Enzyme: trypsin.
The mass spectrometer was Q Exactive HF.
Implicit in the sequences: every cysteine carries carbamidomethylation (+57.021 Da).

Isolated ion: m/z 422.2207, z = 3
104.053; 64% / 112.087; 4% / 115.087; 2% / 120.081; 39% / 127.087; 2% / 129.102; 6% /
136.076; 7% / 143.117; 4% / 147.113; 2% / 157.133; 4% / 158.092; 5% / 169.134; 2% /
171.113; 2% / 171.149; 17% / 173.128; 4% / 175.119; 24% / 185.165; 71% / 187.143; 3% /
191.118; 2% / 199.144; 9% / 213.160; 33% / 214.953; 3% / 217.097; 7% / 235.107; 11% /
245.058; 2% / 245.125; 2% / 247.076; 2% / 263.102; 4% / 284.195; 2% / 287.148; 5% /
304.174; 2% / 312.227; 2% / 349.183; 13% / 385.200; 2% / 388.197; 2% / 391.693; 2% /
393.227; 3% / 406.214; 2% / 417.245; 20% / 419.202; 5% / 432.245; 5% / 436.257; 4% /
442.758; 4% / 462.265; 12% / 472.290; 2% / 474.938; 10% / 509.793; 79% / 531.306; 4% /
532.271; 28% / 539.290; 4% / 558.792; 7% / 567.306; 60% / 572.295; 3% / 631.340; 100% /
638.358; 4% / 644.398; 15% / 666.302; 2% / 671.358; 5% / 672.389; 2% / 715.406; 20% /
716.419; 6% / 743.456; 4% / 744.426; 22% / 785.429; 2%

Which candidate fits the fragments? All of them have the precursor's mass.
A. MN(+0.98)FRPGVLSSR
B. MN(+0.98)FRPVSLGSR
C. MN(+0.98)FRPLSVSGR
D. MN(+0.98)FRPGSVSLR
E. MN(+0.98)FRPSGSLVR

A

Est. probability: 0.99
Annotation:
imm M: 104.05
imm R-NH3: 112.09
imm F: 120.08
y1-NH3: 158.09
y1: 175.12
VL-CO internal: 185.17
VL internal: 213.16
N(+0.98)F-CO internal: 235.11
y2-NH3: 245.13
b2: 247.08
N(+0.98)F internal: 263.10
FR internal: 304.17
y3: 349.18
N(+0.98)FR internal: 419.20
y8++: 436.26
y4: 462.27
y9++: 509.79
y10-NH3++: 558.79
y10++: 567.31
y7: 715.41